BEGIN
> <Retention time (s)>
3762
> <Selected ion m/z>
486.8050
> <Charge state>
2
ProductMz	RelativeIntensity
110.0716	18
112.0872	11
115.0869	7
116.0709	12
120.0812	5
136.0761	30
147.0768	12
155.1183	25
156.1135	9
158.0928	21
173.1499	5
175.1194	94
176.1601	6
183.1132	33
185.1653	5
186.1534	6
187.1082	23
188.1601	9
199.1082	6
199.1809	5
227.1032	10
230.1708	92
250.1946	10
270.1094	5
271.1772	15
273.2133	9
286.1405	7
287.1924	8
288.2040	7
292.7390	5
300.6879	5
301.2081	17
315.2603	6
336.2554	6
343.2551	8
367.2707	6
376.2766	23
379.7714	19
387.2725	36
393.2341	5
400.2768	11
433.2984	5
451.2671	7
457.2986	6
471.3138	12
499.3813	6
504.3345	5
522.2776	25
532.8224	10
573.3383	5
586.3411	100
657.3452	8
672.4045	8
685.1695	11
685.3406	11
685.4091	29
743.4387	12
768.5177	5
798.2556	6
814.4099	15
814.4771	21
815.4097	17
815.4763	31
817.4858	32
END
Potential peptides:
1. [+229.1629]-AVADVIR 99%
Formula: C40[13C]4H78N11[15N]O12
Precursor error: -1.3 ppm
Share of listed intensity explained: 46%
Residues whose order the peaks leave open: none
Marked peaks: 112.0872 = imm(R-NH3), 158.0928 = y(1)-NH3, 175.1194 = y(1), 230.1708 = tag ion, 271.1772 = y(2)-NH3, 273.2133 = a(1), 286.1405 = VAD internal, 288.2040 = y(2), 301.2081 = b(1), 387.2725 = y(3), 400.2768 = b(2), 471.3138 = b(3), 573.3383 = y(5), 586.3411 = b(4), 672.4045 = y(6), 685.4091 = b(5)

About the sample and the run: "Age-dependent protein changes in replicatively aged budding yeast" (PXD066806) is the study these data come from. The material is from Saccharomyces cerevisiae. The study asks which nuclear proteins change in abundance in the earliest stages of replicative aging in budding yeast. Nuclei from young daughter cells (about 0-2 generations) and moderately aged mother cells (about 6-7 generations) from mini-chemostat aging devices were compared by TMT proteomics, with 5 biological replicates per group multiplexed together. Experimental condition: strain: BY4743 (diploid); material: isolated nuclei. Digestion: trypsin. Acquisition instrument: Q Exactive.